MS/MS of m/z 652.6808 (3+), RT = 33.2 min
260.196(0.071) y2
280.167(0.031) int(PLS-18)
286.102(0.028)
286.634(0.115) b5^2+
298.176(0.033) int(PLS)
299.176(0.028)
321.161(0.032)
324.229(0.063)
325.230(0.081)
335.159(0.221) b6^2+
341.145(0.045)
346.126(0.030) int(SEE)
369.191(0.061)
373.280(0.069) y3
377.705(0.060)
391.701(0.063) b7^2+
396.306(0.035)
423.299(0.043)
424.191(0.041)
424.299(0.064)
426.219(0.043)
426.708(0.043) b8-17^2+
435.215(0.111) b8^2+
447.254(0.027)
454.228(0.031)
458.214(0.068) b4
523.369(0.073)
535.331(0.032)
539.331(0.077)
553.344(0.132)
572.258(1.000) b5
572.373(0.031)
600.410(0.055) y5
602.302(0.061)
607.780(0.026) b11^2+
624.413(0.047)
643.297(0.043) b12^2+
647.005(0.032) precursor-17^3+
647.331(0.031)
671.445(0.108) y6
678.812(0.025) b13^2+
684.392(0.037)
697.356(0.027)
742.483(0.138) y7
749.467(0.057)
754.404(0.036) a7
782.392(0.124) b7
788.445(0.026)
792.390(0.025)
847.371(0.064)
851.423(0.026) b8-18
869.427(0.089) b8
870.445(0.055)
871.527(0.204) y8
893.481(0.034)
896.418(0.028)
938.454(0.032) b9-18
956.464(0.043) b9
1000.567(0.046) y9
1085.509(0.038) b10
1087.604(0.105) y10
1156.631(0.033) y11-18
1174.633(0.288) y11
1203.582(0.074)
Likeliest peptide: RN(-17.03)GFNPLSSEEAANILIK
Certainty: 0.60
Alternatives: RNGFN(-17.03)PLSSEEAANILIK 0.10; something unlisted 0.30
Positional isomers that this scan does not fully resolve.
Observed mass: 1955.021 Da

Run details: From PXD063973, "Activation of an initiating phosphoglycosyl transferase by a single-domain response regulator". Sample source (organism): Myxococcus xanthus DK 1622. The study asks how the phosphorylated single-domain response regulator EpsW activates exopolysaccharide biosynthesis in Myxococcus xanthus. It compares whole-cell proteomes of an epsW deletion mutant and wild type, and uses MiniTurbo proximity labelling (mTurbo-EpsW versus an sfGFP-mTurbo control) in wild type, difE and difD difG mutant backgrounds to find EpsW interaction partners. Conditions of this sample: strain: DK1622 background; material: cells. Digestion: trypsin. Instrument: Orbitrap Exploris 480 (fragmentation by HCD).